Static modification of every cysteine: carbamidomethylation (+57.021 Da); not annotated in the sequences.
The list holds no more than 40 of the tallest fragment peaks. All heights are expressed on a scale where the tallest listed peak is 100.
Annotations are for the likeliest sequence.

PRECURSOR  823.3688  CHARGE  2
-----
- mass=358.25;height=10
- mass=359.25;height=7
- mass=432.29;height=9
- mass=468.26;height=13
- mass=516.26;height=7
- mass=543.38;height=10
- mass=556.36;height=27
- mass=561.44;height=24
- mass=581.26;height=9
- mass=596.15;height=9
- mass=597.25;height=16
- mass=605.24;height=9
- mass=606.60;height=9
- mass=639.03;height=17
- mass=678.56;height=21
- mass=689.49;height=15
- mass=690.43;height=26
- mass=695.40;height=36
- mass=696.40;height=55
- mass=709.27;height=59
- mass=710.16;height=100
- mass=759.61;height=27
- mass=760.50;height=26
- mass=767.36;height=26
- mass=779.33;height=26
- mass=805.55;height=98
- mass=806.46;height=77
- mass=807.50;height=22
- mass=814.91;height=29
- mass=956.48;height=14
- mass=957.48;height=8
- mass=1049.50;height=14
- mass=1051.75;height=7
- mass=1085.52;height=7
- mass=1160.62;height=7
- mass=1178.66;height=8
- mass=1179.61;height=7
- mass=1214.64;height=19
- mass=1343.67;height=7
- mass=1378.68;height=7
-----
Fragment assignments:
690.43 y5
561.44 y4
1214.64 b10
597.25 b5
1049.50 y8
956.48 b8
468.26 b4
543.38 y4-H2O or b9(2+)
432.29 y3
957.48 b8 isotope
1178.66 y9
1160.62 y9-H2O
516.26 y8-H2O(2+)
1085.52 b9
1179.61 y9 isotope
1378.68 y11
Candidates, best first:
1. (-17.03)-QRAEETEEEEKER: 0.99
Chemical formula: C65H104N20O30
Calculated monoisotopic mass: 1644.7227 Da
Error: +0.2 ppm
Share of listed intensity explained: 21%
Precursor neutral mass: 1644.723 Da
Residues the ladder does not order: Q1-R2, A3-E4, T6-E8, K11-R13

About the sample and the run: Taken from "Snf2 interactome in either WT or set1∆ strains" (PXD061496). The origin of the sample is Saccharomyces cerevisiae. The protease used was trypsin. The peptides were measured on Orbitrap Fusion. Expect fragment mass errors of up to 0.5 m/z.